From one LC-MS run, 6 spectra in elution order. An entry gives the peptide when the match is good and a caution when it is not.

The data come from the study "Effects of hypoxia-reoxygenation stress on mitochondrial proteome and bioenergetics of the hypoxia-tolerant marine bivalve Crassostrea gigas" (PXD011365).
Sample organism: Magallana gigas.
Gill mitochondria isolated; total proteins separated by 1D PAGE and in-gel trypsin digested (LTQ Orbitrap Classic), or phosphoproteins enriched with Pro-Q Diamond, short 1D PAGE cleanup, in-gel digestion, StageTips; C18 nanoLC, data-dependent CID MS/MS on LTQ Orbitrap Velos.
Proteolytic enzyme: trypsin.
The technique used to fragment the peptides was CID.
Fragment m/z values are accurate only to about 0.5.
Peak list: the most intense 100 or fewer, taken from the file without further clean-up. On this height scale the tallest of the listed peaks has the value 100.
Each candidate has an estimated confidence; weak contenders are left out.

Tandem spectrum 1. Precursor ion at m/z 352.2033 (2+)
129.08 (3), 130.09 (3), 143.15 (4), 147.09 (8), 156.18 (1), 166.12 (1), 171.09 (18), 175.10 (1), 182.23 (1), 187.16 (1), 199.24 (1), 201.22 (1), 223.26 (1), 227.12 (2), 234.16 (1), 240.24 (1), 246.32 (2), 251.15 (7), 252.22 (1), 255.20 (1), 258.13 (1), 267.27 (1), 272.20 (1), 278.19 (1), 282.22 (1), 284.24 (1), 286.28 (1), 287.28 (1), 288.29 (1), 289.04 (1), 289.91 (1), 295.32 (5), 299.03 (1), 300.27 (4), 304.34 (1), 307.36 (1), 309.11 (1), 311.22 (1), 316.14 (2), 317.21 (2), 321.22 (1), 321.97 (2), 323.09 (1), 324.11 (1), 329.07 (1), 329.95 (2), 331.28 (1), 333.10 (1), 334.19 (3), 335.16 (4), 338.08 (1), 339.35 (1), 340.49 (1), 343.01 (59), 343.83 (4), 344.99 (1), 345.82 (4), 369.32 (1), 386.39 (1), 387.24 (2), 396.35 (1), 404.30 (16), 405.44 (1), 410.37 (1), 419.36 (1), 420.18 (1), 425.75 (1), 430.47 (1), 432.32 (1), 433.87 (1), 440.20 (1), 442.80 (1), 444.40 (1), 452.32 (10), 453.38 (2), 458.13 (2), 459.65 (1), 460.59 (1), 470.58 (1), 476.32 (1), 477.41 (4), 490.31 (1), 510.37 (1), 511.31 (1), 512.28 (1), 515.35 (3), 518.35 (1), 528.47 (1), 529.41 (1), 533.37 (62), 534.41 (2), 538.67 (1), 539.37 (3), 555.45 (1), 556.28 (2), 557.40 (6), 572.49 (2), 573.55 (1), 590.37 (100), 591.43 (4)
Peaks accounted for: y1 = 147.09; y2 = 246.32; y3 = 317.21; y4 = 404.30; y5 = 533.37; y6 = 590.37; b2 = 171.09; b6 = 557.40; y1-H2O = 129.08; y1-NH3 = 130.09; y5-H2O = 515.35; y6-H2O = 572.49; b6-H2O = 539.37; a2 = 143.15; precursor-H2O++ = 343.01; y4 isotope = 405.44; y5 isotope = 534.41; y6-H2O isotope = 573.55; y6 isotope = 591.43
Call: LGESAVK
Reliability: highly likely, 90%

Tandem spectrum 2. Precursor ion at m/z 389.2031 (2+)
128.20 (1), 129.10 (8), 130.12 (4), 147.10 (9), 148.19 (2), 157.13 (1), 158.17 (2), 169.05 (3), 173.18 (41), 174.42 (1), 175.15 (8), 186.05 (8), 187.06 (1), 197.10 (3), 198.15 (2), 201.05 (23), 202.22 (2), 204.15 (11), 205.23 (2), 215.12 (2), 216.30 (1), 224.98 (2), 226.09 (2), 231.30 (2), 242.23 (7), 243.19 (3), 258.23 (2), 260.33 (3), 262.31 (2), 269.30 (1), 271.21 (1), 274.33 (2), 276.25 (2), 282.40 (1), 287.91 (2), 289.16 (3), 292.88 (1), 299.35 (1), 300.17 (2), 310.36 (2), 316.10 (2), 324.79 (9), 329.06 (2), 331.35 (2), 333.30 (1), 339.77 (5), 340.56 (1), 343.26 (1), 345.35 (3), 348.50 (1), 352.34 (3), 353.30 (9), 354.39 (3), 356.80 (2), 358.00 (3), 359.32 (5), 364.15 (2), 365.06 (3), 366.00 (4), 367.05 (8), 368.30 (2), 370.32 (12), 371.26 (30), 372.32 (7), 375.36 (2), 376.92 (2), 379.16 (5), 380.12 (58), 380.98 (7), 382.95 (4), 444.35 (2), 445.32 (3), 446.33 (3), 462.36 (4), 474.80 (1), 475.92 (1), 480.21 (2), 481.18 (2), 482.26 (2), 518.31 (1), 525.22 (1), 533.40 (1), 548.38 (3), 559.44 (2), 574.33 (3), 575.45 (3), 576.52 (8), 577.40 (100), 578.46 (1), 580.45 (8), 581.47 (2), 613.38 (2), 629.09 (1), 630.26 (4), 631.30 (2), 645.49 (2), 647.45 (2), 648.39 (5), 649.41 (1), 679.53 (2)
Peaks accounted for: no ion series assigned
Call: unassigned

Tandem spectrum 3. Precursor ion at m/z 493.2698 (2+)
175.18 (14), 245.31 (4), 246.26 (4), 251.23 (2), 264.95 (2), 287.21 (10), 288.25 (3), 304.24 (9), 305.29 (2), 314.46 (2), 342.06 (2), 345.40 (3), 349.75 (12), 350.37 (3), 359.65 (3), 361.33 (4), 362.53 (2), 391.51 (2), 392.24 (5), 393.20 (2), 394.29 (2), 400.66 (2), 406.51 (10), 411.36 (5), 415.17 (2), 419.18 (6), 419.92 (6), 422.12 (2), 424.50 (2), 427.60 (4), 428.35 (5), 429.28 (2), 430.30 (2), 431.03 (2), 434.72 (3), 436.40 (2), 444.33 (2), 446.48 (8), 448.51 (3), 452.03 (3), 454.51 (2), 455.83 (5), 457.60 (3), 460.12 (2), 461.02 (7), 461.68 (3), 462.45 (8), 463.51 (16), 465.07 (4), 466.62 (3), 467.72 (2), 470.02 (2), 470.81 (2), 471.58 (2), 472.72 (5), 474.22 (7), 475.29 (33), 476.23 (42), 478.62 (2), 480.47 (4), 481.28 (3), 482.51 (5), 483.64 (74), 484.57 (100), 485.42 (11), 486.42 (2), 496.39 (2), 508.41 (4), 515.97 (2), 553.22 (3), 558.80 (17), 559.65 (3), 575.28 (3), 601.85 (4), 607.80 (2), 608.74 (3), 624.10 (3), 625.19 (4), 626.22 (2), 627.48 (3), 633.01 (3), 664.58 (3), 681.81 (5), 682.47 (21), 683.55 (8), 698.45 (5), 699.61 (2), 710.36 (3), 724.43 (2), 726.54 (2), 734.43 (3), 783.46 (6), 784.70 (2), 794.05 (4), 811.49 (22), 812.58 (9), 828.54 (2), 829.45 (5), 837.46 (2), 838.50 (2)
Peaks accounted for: y1 = 175.18; y6 = 682.47; b2 = 304.24; b3 = 361.33; b5 = 627.48; b6 = 698.45; b6++ = 349.75; b7 = 811.49; b7++ = 406.51; b2-NH3 = 287.21; precursor-H2O++ = 484.57; y6 isotope = 683.55; b6 isotope = 699.61; b7 isotope = 812.58
Call: FRGEHALR
Reliability: more likely than not, 80%

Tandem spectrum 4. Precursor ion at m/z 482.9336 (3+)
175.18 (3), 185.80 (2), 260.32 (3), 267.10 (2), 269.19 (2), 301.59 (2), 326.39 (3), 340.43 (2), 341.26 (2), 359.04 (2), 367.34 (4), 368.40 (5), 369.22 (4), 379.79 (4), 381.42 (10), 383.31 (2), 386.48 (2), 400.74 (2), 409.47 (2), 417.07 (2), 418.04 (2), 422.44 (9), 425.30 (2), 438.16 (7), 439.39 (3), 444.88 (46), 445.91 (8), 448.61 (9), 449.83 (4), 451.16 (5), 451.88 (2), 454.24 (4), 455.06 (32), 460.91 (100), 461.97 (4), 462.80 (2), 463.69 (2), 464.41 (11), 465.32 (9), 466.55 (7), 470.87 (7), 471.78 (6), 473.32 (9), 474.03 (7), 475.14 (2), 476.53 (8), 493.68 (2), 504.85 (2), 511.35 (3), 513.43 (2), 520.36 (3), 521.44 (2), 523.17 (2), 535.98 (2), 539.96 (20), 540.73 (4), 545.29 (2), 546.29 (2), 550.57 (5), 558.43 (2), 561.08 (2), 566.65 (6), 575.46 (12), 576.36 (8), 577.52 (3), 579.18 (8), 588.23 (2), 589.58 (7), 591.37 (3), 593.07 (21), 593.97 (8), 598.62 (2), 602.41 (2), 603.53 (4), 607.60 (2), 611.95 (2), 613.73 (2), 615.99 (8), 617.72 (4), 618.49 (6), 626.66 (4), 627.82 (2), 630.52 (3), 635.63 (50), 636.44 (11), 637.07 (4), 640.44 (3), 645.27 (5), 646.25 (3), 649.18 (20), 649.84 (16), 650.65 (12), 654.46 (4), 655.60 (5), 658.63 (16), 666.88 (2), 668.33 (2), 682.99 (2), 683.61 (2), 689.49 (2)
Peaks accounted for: b4 = 455.06
Call: HMVSIFRTQSLK
Reliability: more likely than not, 65%

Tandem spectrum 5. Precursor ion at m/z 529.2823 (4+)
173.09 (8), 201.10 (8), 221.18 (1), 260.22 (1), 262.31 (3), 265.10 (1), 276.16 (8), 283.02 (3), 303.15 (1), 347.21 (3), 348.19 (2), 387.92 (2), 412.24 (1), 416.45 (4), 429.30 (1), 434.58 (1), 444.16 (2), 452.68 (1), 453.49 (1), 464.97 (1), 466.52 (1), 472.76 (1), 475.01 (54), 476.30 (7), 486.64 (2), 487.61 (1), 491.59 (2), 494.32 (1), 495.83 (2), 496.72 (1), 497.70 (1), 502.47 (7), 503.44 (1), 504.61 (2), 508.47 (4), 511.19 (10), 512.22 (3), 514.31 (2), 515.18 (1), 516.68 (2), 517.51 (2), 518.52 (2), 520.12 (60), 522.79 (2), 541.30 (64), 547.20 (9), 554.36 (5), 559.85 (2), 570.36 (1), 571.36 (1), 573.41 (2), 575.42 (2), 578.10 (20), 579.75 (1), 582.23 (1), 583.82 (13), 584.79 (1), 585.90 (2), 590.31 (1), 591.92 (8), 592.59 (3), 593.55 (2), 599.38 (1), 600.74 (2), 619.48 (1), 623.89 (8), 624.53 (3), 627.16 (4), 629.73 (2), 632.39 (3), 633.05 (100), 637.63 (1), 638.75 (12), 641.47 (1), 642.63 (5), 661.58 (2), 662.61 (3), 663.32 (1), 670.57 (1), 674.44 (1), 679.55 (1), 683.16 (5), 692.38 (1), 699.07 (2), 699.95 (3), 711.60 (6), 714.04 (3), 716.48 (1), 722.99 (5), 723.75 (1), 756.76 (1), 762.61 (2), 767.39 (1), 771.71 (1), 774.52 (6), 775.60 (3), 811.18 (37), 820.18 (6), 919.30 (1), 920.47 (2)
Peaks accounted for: no ion series assigned
Call: unknown

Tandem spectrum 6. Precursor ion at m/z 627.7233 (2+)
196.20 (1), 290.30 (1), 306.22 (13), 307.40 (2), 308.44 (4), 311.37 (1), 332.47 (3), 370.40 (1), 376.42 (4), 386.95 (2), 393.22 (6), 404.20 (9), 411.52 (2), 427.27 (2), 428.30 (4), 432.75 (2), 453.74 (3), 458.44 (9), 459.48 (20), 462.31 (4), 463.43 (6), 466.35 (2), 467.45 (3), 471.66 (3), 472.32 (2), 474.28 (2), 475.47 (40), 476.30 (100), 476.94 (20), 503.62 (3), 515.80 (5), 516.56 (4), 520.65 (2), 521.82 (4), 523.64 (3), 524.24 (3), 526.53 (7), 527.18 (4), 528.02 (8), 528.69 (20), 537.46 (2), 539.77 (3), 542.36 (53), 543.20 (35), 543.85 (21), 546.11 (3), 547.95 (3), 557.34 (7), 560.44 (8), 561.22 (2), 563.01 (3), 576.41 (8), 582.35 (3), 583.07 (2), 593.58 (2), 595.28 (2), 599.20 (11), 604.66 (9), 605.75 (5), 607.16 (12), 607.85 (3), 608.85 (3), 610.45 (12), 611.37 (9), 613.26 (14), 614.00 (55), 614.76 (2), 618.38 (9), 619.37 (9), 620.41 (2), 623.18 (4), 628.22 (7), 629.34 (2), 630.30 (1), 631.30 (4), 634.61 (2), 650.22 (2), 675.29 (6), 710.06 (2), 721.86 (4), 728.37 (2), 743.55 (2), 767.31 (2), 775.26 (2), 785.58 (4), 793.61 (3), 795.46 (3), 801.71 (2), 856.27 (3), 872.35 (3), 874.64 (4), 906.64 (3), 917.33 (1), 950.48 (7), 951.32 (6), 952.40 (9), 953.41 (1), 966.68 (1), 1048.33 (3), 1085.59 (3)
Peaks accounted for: no ion series assigned
Call: no confident match